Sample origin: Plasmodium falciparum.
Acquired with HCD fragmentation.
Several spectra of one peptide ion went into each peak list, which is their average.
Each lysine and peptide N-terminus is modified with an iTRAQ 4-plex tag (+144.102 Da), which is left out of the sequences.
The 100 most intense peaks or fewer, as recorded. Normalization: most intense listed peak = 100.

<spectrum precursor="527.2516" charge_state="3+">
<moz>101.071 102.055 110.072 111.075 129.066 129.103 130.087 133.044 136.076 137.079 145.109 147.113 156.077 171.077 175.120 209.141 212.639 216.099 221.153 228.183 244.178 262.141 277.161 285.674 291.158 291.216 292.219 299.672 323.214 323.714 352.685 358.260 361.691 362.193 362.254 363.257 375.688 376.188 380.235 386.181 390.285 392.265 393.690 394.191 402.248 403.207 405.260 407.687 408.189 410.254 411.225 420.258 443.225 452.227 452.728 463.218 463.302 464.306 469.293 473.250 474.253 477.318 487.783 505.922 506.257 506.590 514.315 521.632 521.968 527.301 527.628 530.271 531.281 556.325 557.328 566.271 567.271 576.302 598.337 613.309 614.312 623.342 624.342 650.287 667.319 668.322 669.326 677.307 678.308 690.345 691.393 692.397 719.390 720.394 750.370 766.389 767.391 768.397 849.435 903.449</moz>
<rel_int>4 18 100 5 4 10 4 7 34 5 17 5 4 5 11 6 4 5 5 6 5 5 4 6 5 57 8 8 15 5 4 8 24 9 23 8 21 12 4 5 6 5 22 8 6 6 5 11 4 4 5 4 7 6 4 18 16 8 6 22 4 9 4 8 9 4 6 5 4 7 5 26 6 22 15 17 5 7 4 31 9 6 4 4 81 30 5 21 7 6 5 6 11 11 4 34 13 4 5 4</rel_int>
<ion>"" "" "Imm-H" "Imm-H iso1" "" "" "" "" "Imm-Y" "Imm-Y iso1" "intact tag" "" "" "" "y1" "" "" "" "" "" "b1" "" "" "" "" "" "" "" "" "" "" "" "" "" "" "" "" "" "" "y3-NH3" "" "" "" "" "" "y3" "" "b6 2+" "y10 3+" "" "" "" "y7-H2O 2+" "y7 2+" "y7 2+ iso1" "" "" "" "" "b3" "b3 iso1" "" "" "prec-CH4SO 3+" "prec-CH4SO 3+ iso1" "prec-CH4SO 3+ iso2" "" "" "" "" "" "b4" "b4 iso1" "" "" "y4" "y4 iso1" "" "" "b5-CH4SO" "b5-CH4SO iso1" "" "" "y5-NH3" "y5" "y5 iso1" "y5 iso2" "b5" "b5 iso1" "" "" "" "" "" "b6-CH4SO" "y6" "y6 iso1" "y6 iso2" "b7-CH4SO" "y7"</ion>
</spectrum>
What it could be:
#1 VNDGM(ox)HVTYNNR (0.99)
Formula: C62[13C]3H102N21[15N]O22S
Bond coverage: 10 of 11
Residues the ladder does not order: none